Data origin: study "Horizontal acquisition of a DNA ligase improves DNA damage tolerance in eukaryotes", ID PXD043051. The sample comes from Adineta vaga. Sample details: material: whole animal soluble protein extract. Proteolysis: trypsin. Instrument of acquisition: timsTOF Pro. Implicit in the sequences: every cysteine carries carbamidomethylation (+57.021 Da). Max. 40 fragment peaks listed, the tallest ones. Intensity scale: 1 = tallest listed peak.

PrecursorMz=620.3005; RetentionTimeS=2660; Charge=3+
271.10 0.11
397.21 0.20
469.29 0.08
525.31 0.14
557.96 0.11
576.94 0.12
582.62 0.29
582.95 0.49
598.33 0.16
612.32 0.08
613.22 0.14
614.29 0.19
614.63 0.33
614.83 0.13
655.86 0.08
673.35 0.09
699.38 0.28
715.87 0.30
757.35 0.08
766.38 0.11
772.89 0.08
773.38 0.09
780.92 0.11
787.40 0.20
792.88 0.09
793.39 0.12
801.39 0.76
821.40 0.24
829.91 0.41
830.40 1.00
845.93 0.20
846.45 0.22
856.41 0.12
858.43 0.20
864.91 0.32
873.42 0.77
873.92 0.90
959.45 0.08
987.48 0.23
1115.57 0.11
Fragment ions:
y_3 397.21
y_4 525.31
y_6 787.40
y_7 858.43
y_8 987.48
y_9 1115.57
y_10++ 614.83
y_12++ 715.87
y_13++ 772.89
y_14++ 801.39
y_15++ 829.91
y_16++ 873.42
y_16+++ 582.62
y_14-NH3++ 792.88
y_15-NH3++ 821.40
y_16-NH3++ 864.91
b_7-H2O 613.22
p-H2O+++ 614.29
p-NH3+++ 614.63
y_16+++ isotope 582.95
y_14-NH3++ isotope 793.39
y_16++ isotope 873.92
First choice: (ac)-ASGGNSDLKEAFDKYSK
Match probability: 0.99
PTMs: acetylation on the N-terminus
Elemental formula: C80H123N21O30
Calculated mass: 1857.8745 Da
Mass error: +2.8 ppm
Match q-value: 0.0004
From protein: Uncharacterized protein (JYZ213_LOCUS37989, A0A818NK96)
Location: 2-18
Residues the ladder does not order: S6-D7, F12-D13, Y15-K17